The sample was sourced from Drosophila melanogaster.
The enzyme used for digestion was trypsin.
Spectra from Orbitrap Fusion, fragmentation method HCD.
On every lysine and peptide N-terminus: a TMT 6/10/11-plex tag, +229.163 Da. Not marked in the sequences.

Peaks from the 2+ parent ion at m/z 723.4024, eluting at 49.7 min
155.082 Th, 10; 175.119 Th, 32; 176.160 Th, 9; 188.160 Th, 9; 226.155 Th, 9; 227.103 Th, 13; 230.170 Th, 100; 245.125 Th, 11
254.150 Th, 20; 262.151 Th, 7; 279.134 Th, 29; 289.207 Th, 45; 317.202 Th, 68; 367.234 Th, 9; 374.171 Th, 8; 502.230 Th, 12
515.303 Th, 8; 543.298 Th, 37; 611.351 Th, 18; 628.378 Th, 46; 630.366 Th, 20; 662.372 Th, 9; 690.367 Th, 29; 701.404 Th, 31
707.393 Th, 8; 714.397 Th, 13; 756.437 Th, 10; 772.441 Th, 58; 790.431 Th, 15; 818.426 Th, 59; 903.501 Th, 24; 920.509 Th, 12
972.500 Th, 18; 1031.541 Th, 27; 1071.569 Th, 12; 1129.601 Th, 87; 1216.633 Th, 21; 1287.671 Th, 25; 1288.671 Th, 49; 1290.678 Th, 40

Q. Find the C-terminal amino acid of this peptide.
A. Arginine (R).

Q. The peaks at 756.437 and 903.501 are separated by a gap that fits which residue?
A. The two peaks differ by 147.064; this matches phenylalanine (F), residue mass 147.068.

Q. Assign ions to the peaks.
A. 175.12 is y_1+, 262.15 is y_2+, 628.38 is y_6+, 756.44 is y_7+, 903.50 is y_8+, 1129.60 is y_10+, 317.20 is b_1+, 543.30 is b_3+, 690.37 is b_4+, 818.43 is b_5+, 972.50 is b_7+, 1071.57 is b_8+, 245.13 is y_2-NH3+, 611.35 is y_6-NH3+, 289.21 is a_1+, 515.30 is a_3+, 662.37 is a_4+, 790.43 is a_5+, 714.40 is precursor-H2O++, 155.08 is internal PG, 227.10 is internal PE, 254.15 is internal PGV, 367.23 is internal PGVI, 374.17 is internal PEF, 502.23 is internal PEFQ, 230.17 is cleaved tag

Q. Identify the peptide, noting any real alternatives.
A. SPEFQPGVISR [almost certain]

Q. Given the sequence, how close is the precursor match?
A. Error in ppm: +1.7 (calculated m/z 723.4011).

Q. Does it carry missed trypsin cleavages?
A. Missed cleavages: none.

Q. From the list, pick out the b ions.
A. b1, b3, b4, b5, b7 and b8.

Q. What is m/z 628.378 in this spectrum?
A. The signal at m/z 628.378 corresponds to y_6+, namely the last 6 residues (PGVISR), charge 1+.